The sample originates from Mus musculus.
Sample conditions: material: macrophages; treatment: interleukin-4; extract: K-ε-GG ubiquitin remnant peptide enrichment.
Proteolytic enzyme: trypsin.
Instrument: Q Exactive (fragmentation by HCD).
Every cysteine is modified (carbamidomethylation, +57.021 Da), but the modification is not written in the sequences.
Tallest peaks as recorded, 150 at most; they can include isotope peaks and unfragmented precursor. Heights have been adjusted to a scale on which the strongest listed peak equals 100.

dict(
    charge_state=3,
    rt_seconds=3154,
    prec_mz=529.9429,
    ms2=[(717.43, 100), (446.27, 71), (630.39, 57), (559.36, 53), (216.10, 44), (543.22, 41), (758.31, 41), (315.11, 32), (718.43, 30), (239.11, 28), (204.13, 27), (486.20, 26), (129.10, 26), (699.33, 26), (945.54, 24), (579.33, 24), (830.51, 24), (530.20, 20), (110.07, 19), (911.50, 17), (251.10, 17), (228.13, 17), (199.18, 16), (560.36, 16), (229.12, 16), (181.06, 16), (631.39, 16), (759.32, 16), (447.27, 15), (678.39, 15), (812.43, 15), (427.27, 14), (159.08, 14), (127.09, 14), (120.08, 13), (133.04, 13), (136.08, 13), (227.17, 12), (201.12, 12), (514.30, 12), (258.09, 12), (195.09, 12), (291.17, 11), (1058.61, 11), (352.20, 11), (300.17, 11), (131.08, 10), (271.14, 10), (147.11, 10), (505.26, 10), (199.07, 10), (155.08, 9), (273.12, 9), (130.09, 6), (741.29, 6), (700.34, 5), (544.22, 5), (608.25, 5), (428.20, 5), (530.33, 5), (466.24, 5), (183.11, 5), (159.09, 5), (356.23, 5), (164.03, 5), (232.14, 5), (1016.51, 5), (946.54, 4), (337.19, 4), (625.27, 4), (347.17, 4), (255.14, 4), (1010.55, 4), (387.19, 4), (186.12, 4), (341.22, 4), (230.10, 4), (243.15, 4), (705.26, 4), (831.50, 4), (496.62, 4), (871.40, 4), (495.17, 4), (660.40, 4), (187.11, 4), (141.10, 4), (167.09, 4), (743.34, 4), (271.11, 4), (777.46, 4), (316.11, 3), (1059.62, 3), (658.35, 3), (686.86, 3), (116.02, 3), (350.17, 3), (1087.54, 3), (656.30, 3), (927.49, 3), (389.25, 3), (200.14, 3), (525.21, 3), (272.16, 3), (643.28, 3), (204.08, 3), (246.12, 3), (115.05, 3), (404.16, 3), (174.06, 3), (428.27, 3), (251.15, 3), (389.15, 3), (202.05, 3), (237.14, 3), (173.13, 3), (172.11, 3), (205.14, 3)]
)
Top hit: SQGPCLDISALK(gg)GK
Confidence: 99%
Alternative assignments: n/a
Molecular formula: C66H114N20O23S; Theoretical neutral mass: 1586.8086 Da; Matched intensity: 62%; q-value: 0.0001; Protein: Formin-like protein 1 (Fmnl1, Q9JL26); Position in protein: 680-693; Taxon: Mus musculus; Neutral mass: 1586.807 Da; Order not shown by the fragments: S1-Q2, P4-C5
Peaks accounted for: 127.09 int GP-CO, 129.10 y1-H2O, 130.09 y1-NH3, 131.08 int SA-CO, 133.04 C(cam) immonium, 147.11 y1, 155.08 int GP, 159.08 int SA, 173.13 int IS-CO, 183.11 int IS-H2O, 186.12 y2-H2O, 187.11 y2-NH3, 199.07 b2-NH3, 201.12 int IS, 204.13 y2, 205.14 y2 isotope, 216.10 b2, 229.12 int LD, 230.10 int PC-CO, 258.09 int PC, 272.16 int ISA, 273.12 b3, 300.17 int K(gg)G, 315.11 int GPC, 316.11 int GPC isotope, 356.23 int LK(gg), 389.15 int CLD, 427.27 int ALK(gg), 428.20 int GPCL, 428.27 int ALK(gg) isotope, 446.27 y3, 447.27 y3 isotope, 486.20 int PCLD, 514.30 int SALK(gg), 559.36 y4, 560.36 y4 isotope, 630.39 y5, 631.39 y5 isotope, 643.28 b6, 658.35 y11++, 686.86 y12++, 717.43 y6, 718.43 y6 isotope, 741.29 b7-NH3, 758.31 b7, 759.32 b7 isotope, 830.51 y7, 831.50 y7 isotope, 871.40 b8, 945.54 y8, 946.54 y8 isotope, 1058.61 y9, 1059.62 y9 isotope